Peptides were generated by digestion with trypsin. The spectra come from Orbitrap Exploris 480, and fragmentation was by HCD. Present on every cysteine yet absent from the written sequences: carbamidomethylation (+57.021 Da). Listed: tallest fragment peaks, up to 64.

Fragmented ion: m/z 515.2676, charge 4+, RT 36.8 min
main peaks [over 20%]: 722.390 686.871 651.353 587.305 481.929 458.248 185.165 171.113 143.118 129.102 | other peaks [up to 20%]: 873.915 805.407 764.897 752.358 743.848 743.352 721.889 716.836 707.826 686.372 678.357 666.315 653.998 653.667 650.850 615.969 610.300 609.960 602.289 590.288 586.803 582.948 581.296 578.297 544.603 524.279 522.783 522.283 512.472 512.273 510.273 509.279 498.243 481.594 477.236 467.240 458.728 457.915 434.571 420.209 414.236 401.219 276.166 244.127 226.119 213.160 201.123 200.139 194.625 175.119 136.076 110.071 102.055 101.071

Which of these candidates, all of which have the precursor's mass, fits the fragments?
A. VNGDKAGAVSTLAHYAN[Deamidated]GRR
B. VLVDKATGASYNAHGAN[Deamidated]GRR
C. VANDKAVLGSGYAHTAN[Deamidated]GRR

B
Matched fragment ions of the b and y series: 3 for A, 14 for B and 4 for C.

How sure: 85%
Close rivals: VLVDKATGASYN[Deamidated]AHGANGRR	10%
Fragment ions (first sequence):
  185.165 a2
  615.969 y18(3+)
  752.358 y15(2+)
  716.836 y14(2+)
  175.119 y1
  653.998 y19(3+) 13C
  666.315 y13(2+)
  213.160 b2
  653.667 y19(3+)
  582.948 y17(3+)
  110.071 imm. H
  544.603 y16(3+)
  136.076 imm. Y
  477.236 y9(2+)
  873.915 y17(2+)
  743.848 y15-NH3(2+)
  602.289 y11(2+)
  743.352 y15-H2O(2+)
  194.625 y3(2+)
  707.826 y14-H2O(2+)
  420.209 y8(2+)
  414.236 internal-VDKA